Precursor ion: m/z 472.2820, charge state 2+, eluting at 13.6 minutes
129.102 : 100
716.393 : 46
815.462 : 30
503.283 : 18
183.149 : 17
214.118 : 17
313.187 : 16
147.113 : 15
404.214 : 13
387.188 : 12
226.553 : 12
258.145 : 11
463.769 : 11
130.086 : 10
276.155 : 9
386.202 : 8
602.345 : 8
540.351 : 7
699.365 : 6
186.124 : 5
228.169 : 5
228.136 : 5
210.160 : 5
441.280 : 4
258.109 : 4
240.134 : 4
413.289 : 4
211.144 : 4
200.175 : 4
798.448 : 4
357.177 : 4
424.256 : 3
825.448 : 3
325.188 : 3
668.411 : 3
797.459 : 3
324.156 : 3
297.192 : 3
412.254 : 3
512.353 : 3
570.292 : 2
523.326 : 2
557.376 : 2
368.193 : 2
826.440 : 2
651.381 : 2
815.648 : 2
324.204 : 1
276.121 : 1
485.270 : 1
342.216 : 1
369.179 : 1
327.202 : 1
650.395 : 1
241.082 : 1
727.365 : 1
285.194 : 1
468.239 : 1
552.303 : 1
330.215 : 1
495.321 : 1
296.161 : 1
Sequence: KVNVVQEK - 99%
Molecular formula: C41H74N12O13
Calculated mass: 942.5498 Da
Precursor mass error: -0.4 ppm
Intensity explained: 86%
Bonds covered: 7 of 7
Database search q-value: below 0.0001
Measured neutral mass: 942.549 Da
Residues whose order the peaks leave open: none
Identified fragments:
129.102 : 100 (y1-H2O)
716.393 : 46 (y6)
815.462 : 30 (y7)
503.283 : 18 (y4)
183.149 : 17 (unassigned)
214.118 : 17 (internal-VN)
313.187 : 16 (internal-VNV)
147.113 : 15 (y1)
404.214 : 13 (y3)
387.188 : 12 (y3-NH3)
226.553 : 12 (unassigned)
258.145 : 11 (y2-H2O)
463.769 : 11 (prec-NH3++)
130.086 : 10 (y1-NH3)
276.155 : 9 (y2)
386.202 : 8 (y3-H2O)
602.345 : 8 (y5)
540.351 : 7 (b5)
699.365 : 6 (y6-NH3)
186.124 : 5 (internal-VN-CO)
228.169 : 5 (b2)
228.136 : 5 (internal-VQ)
210.160 : 5 (b2-H2O)
441.280 : 4 (b4)
258.109 : 4 (internal-QE)
240.134 : 4 (unassigned)
413.289 : 4 (a4)
211.144 : 4 (b2-NH3)
200.175 : 4 (a2)
798.448 : 4 (unassigned)
357.177 : 4 (internal-VQE)
424.256 : 3 (b4-NH3)
825.448 : 3 (unassigned)
325.188 : 3 (b3-NH3)
668.411 : 3 (b6)
797.459 : 3 (b7)
324.156 : 3 (unassigned)
297.192 : 3 (unassigned)
412.254 : 3 (internal-VNVV)
512.353 : 3 (a5)
570.292 : 2 (unassigned)
523.326 : 2 (b5-NH3)
557.376 : 2 (unassigned)
368.193 : 2 (unassigned)
826.440 : 2 (unassigned)
651.381 : 2 (b6-NH3)
815.648 : 2 (unassigned)
324.204 : 1 (b3-H2O)
276.121 : 1 (unassigned)
485.270 : 1 (y4-H2O)
342.216 : 1 (b3)
369.179 : 1 (unassigned)
327.202 : 1 (internal-VVQ)
650.395 : 1 (b6-H2O)
241.082 : 1 (unassigned)
727.365 : 1 (unassigned)
285.194 : 1 (unassigned)
468.239 : 1 (unassigned)
552.303 : 1 (unassigned)
330.215 : 1 (unassigned)
495.321 : 1 (unassigned)
296.161 : 1 (unassigned)

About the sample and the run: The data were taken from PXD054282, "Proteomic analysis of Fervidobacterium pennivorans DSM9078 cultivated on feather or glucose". Species of origin: Fervidobacterium pennivorans DSM 9078. Conditions of this sample: strain: DSM 9078; genome: CP003260. Proteolysis was carried out with trypsin. Mass spectrometer: Orbitrap Exploris 480.